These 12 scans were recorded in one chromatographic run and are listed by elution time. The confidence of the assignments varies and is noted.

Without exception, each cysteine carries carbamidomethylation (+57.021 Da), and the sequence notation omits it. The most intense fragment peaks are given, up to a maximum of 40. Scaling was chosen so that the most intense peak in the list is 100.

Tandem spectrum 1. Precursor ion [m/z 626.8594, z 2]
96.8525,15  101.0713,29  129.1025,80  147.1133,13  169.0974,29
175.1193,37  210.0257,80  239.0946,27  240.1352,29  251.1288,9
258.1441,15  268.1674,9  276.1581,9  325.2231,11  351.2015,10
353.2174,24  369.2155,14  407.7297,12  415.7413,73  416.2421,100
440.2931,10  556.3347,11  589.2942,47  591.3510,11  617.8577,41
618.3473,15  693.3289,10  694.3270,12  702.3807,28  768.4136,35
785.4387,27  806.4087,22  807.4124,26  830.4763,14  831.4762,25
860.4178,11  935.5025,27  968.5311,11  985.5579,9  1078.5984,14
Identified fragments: immonium Q 101.0713, b2 169.0974, y1 175.1193, int AAP 240.1352, int VSA 258.1441, b3 268.1674, b4-H2O 351.2015, b4 369.2155, y4 556.3347, y11++ 591.3510, parent-H2O++ 617.8577, parent-NH3++ 618.3473, y7-NH3 768.4136, y7 785.4387, y9-NH3 968.5311, y9 985.5579, b11 1078.5984
Proposed sequence: APVTVSAAPQRR
Confidence in the match: probable, 95%
PTMs: none; Error: -0.4 ppm; Share of listed intensity explained: 34%; Residues whose order the peaks leave open: S6-A8, P9-R11

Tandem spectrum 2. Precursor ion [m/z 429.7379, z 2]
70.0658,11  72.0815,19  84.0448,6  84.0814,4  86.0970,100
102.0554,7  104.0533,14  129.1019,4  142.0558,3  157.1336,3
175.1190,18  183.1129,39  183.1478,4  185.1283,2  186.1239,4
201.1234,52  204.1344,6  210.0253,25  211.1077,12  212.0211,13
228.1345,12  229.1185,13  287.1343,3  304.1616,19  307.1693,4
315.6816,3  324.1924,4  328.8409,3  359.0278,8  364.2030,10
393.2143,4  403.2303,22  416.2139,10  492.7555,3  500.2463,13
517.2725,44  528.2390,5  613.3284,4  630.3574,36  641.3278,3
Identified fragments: immonium V 72.0815, immonium E-H2O 84.0448, immonium L/I 86.0970, a1 102.0554, y1 175.1190, a2 201.1234, b2-H2O 211.1077, int LN 228.1345, b2 229.1185, y2-NH3 287.1343, y2 304.1616, y5-NH3++ 307.1693, y5++ 315.6816, b3-H2O 324.1924, y3 403.2303, y4-NH3 500.2463, y4 517.2725, y5-NH3 613.3284, y5 630.3574
Proposed sequence: EVLNVER
Confidence in the match: probable, 85%
PTMs: none; Error: +0.7 ppm; Share of listed intensity explained: 69%; Residues whose order the peaks leave open: E1-V2

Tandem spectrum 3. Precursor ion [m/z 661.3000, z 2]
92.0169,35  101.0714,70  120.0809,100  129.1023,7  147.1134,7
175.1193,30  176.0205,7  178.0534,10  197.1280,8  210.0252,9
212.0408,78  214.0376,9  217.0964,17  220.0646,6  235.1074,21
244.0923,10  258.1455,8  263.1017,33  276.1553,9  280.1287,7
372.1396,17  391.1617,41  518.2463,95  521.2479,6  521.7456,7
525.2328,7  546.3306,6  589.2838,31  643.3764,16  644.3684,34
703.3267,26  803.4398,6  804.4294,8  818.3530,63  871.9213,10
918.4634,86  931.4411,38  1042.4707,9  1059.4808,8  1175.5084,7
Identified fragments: none
Proposed sequence: no reliable match

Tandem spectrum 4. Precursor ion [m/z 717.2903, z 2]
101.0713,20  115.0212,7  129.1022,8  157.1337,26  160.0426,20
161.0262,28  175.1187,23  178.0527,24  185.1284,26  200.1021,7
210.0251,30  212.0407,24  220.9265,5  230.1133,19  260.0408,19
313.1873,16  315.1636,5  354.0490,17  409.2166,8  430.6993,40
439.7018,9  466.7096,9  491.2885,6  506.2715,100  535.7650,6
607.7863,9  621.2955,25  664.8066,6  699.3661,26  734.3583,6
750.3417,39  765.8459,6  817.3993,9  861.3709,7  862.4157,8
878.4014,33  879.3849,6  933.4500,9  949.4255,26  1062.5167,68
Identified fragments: none
Proposed sequence: unknown

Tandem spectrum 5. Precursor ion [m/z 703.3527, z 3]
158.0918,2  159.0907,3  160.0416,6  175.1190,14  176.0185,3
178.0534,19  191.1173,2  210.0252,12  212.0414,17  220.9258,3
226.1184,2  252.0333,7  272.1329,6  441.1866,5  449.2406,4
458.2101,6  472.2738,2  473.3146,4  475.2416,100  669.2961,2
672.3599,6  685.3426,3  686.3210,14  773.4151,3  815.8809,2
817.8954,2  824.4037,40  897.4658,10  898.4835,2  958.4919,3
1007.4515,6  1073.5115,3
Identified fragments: none
Proposed sequence: no peptide assigned

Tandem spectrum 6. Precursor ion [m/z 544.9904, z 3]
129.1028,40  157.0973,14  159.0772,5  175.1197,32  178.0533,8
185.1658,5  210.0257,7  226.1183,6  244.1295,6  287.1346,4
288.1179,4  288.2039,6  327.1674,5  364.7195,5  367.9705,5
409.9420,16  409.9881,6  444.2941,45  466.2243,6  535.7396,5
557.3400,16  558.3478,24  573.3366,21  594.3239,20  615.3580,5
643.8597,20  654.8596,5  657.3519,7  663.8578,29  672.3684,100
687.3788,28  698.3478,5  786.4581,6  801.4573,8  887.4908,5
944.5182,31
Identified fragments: none
Proposed sequence: none found

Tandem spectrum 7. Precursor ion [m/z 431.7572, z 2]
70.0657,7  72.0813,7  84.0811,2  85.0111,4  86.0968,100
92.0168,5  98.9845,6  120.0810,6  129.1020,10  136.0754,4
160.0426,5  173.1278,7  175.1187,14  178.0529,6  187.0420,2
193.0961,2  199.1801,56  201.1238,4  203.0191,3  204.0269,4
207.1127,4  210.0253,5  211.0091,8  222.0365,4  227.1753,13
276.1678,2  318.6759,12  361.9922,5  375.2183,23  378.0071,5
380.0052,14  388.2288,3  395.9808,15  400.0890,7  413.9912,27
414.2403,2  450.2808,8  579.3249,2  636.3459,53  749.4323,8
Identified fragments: immonium K-NH3 84.0811, immonium L/I 86.0968, immonium F 120.0810, y1 175.1187, a2 199.1801, b2 227.1753, int FK 276.1678, y5++ 318.6759, y6++ 375.2183, y3 450.2808, y4 579.3249, y5 636.3459, y6 749.4323
Proposed sequence: LLGEFKR
Confidence in the match: possible, 45%

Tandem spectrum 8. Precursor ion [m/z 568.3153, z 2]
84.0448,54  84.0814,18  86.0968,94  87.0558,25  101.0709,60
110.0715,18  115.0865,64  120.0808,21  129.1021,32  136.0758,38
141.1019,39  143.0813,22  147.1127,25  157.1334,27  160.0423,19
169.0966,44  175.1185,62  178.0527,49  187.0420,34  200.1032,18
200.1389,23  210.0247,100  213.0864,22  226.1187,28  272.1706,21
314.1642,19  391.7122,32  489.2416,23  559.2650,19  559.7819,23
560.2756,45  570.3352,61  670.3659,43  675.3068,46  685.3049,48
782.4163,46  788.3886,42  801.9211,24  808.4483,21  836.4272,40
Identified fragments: none
Proposed sequence: unknown

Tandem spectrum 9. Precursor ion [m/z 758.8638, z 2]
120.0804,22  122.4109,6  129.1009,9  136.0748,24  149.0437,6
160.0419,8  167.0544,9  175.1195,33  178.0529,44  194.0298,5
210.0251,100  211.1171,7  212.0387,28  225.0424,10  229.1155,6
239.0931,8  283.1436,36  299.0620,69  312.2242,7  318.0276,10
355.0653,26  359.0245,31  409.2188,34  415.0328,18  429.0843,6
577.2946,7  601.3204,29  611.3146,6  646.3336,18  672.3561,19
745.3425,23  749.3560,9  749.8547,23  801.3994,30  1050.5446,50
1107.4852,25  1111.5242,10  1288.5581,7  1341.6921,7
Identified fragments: none
Proposed sequence: no peptide assigned

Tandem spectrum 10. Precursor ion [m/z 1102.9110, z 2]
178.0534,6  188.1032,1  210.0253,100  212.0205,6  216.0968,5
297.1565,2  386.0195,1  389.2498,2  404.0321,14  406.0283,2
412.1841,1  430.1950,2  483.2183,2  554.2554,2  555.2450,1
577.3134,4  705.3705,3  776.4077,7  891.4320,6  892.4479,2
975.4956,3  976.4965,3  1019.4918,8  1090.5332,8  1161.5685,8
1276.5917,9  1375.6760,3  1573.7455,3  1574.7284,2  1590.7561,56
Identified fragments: none
Proposed sequence: not identified

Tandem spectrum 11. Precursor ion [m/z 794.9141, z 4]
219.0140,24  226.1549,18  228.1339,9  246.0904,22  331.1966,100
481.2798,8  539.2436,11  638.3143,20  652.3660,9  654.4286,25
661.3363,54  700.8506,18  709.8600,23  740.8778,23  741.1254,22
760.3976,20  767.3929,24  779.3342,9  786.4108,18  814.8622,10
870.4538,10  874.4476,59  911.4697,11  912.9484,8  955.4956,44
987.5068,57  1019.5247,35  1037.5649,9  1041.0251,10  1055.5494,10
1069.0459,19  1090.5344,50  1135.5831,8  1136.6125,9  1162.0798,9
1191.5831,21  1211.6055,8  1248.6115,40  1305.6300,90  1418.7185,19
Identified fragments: none
Proposed sequence: unknown

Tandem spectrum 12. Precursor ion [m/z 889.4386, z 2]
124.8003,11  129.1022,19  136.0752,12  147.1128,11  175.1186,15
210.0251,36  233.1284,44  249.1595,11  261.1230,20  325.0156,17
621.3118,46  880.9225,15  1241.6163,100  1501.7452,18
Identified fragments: none
Proposed sequence: no reliable match

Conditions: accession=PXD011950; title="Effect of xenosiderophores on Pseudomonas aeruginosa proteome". Organism of origin: Pseudomonas aeruginosa PAO1. Enzyme used for proteolysis: trypsin. Instrument = Q Exactive.